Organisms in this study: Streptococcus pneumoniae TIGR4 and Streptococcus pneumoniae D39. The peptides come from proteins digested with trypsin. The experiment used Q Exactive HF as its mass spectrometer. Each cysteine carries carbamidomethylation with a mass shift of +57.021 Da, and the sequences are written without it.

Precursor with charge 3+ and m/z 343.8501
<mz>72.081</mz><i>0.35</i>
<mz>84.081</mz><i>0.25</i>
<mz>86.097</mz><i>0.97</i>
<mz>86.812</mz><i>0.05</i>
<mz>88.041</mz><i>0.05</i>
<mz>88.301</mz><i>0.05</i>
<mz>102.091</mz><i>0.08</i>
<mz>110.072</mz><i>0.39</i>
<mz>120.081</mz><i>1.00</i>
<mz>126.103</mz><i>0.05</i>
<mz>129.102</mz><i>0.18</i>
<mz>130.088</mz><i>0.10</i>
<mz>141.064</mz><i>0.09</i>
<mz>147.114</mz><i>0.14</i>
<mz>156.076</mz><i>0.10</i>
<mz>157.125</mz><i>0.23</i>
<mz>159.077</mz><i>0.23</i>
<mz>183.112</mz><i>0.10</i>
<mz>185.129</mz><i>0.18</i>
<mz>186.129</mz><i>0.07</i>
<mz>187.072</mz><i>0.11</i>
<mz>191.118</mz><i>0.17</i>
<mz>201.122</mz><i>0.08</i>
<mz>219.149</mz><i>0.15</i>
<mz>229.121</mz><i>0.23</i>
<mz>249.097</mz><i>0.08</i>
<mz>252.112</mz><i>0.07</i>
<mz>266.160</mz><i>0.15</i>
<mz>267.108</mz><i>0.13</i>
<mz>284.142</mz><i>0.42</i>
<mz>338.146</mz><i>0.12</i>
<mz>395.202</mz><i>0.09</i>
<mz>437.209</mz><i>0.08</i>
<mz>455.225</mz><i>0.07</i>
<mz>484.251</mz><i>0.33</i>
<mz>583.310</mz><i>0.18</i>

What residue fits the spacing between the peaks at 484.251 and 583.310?
The spacing of 99.059 matches valine (V), whose residue mass is 99.068.

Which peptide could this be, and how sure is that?
  LDAFVAEHK	95%

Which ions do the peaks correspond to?
imm V: 72.081
imm K-NH3: 84.081
imm L/I: 86.097
imm D: 88.041
imm H: 110.072
imm F: 120.081
y1-H2O: 129.102
y1-NH3: 130.088
y1: 147.114
internal DA-CO: 159.077
internal DA: 187.072
a2: 201.122
b2: 229.121
internal EH-H2O: 249.097
y2-H2O: 266.160
internal EH: 267.108
internal AEH: 338.146
y3-H2O: 395.202
y4: 484.251
y5: 583.310

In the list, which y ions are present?
y1, y4 and y5.

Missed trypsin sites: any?
Missed sites: 0.